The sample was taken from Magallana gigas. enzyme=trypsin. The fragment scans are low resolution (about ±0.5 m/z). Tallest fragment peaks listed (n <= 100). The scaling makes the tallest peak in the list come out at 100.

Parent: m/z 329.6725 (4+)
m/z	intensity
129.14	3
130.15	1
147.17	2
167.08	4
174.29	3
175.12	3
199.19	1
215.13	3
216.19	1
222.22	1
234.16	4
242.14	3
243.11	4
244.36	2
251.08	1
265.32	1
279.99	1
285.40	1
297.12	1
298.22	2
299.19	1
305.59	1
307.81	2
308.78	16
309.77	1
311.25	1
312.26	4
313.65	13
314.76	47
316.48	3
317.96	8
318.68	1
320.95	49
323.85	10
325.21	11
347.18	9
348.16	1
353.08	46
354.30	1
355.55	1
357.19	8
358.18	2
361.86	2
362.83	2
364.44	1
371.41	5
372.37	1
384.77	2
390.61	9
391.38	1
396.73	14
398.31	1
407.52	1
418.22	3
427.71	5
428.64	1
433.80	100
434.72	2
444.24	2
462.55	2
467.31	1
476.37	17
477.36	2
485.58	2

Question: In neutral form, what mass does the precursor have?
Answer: 1314.661 Da = 4 × (m/z − 1.00728).

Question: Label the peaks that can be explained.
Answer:
129.14 → y(1)-18
234.16 → y(2)
314.76 → y(8)^3
323.85 → b(8)^3
325.21 → precursor-18^4
347.18 → y(3) or a(3)
353.08 → y(9)^3
357.19 → b(3)-18
371.41 → y(6)^2
390.61 → b(10)^3 or y(10)-18^3
396.73 → y(10)^3
427.71 → y(7)^2
476.37 → b(8)-18^2

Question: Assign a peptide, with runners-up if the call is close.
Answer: {"QMDSLKEHLSK": 0.99}

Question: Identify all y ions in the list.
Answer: y2, y6, y7, y8, y9 and y10.

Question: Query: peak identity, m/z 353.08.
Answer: m/z 353.08 is assigned as y(9)^3, that is, the last 9 residues (DSLKEHLSK), charge 3+.

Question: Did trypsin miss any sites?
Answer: 1 missed: after K6.

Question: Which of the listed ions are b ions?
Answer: b8.